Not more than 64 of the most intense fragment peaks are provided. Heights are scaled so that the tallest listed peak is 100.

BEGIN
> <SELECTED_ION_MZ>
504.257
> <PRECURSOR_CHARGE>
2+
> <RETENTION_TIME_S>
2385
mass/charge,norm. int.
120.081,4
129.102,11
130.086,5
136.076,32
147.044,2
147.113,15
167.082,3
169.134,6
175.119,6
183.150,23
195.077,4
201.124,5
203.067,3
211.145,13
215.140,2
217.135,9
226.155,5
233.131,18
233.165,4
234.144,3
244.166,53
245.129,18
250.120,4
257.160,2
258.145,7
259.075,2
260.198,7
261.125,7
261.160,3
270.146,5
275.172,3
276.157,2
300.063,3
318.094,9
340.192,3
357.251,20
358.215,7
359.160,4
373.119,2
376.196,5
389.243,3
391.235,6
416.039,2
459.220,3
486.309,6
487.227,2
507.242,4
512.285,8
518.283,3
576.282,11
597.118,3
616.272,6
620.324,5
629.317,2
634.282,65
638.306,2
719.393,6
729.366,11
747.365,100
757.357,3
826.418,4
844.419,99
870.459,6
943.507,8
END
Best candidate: M(ox)ITQELEK
Posterior probability: 90%
Alternatives: -
PTMs: oxidation on M1
Elemental formula: C42H74N10O16S
Theoretical neutral mass: 1006.5005 Da
Matched intensity: 12%
Cleavages seen: 5 of 7
Fragment annotation: 129.10: y1-18; 130.09: y1-17; 147.11: y1; 233.13: a2; 258.15: y2-18; 261.13: b2; 276.16: y2; 389.24: y3; 518.28: y4; 629.32: y5-17; 729.37: y6-18

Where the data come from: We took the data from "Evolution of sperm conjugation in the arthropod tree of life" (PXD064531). Recorded for this sample: organism: Cuerna striata; material: spermatostyles (pooled from several males); extract: SDS-PAGE gel slice, in-gel tryptic digest; fraction: gel slice 2. Protein cleavage by trypsin. MS/MS acquired on Orbitrap Fusion Lumos.